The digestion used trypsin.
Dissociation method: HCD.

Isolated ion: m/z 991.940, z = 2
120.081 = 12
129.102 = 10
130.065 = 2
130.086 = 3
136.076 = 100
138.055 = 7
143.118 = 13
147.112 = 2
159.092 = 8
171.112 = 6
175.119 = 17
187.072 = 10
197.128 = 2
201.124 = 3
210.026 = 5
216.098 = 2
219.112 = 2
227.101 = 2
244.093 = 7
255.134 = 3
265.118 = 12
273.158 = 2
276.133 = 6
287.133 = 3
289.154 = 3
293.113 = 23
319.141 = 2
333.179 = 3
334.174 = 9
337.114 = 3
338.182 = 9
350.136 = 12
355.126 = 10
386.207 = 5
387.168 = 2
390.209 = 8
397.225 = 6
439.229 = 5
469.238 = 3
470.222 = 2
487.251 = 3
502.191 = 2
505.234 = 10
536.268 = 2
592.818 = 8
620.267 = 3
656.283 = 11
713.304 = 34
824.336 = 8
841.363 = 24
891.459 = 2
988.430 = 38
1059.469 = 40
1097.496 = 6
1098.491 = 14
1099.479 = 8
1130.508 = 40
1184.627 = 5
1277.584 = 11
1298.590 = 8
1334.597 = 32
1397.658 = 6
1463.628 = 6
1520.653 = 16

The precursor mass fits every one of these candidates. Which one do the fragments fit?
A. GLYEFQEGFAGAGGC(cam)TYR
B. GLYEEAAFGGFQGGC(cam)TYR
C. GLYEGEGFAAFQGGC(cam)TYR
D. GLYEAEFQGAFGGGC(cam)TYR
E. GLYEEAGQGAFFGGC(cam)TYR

(C)
In terms of matched b and y ions, the counts are 10 for A, 10 for B, 15 for C, 9 for D and 8 for E.

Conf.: high
Assigned peaks:
175.119 y1
338.182 y2
439.229 y3
656.283 y5
713.304 y6
841.363 y7
988.430 y8
1059.469 y9
1130.508 y10
1277.584 y11
1334.597 y12
1463.628 y13
1520.653 y14
171.112 b2
334.174 b3
824.336 y7-NH3
143.118 a2
187.072 int. EG
219.112 int. FA
244.093 int. GEG
265.118 int. TY
276.133 int. FQ
293.113 int. YE
350.136 int. YEG
120.081 imm F
136.076 imm Y